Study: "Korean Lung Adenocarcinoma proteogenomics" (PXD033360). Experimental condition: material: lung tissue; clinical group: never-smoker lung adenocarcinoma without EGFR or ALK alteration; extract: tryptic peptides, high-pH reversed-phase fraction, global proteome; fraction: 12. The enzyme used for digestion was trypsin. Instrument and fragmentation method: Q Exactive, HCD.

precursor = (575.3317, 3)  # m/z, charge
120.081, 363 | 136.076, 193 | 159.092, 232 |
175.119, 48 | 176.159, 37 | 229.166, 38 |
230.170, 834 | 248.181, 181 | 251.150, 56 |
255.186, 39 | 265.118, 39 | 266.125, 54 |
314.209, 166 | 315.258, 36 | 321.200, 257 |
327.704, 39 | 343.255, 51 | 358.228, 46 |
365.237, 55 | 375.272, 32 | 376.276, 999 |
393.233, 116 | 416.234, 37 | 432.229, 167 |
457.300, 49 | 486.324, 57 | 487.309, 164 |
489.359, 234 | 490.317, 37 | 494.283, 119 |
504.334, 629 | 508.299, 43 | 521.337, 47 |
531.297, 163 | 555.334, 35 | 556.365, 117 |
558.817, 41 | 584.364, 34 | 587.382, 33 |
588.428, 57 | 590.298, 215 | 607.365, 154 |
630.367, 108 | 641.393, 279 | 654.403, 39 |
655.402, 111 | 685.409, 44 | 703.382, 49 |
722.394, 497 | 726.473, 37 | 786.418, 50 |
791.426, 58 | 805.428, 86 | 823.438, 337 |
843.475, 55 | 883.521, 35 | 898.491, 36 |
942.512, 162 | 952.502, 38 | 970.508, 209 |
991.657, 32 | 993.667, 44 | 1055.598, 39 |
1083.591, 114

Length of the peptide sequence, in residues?
10 residues long.

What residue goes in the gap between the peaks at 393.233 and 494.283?
The peaks are 101.050 apart, matching threonine (T) with residue mass 101.048.

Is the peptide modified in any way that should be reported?
Yes. Modification list: a TMT 6/10/11-plex tag on the N-terminus and a TMT 6/10/11-plex tag on K10.

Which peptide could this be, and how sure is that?
(+229.16)-YTLDTFLHQK(+229.16)
Conf.: 0.99
Competing matches: none

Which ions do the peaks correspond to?
376.276: y1; 504.334: y2; 641.393: y3; 321.200: y3++; 393.233: b1; 494.283: b2; 607.365: b3; 722.394: b4; 823.438: b5; 970.508: b6; 1083.591: b7; 486.324: y2-H2O; 487.309: y2-NH3; 805.428: b5-H2O; 952.502: b6-H2O; 365.237: a1; 942.512: a6; 1055.598: a7; 251.150: int. LH; 266.125: int. HQ; 120.081: imm F; 136.076: imm Y; 230.170: cleaved tag

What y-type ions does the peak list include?
y1, y2 and y3.